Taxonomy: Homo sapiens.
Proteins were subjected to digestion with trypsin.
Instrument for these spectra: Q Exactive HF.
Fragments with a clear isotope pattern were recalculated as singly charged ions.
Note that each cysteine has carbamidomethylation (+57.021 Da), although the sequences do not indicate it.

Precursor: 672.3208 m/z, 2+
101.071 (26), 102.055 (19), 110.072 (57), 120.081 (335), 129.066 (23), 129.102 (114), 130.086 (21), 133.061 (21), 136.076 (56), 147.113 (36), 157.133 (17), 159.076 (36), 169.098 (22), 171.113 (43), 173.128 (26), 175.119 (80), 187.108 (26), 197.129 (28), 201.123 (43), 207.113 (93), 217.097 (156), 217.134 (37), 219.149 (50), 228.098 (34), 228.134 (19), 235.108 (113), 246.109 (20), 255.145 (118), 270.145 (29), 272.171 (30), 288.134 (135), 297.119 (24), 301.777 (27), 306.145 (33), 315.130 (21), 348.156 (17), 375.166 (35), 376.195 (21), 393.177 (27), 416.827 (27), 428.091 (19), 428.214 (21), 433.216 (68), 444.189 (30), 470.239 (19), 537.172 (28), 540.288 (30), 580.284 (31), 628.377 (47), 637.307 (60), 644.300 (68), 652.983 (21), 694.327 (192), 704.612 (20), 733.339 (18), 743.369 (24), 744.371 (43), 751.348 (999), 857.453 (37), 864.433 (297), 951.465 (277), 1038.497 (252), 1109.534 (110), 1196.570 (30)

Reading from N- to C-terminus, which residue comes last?
Arginine, i.e. R.

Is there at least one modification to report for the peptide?
No, there is none to report.

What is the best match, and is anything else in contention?
1. FSASSLGGGFGGGSR | confident, 99%

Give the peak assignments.
120.081 -> imm(F); 159.076 -> int(SA); 171.113 -> int(LG); 173.128 -> int(SL-CO); 175.119 -> y(1); 201.123 -> int(SL); 207.113 -> a(2); 217.097 -> b(2)-H2O; 228.098 -> int(SAS-H2O); 228.134 -> int(LGG); 235.108 -> b(2); 246.109 -> int(SAS); 288.134 -> b(3)-H2O; 306.145 -> b(3); 375.166 -> b(4)-H2O; 376.195 -> y(4); 393.177 -> b(4); 433.216 -> y(5); 580.284 -> y(6); 637.307 -> y(7); 694.327 -> y(8); 733.339 -> y(9)-H2O; 751.348 -> y(9); 864.433 -> y(10); 951.465 -> y(11); 1038.497 -> y(12); 1109.534 -> y(13); 1196.570 -> y(14)

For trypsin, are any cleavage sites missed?
No.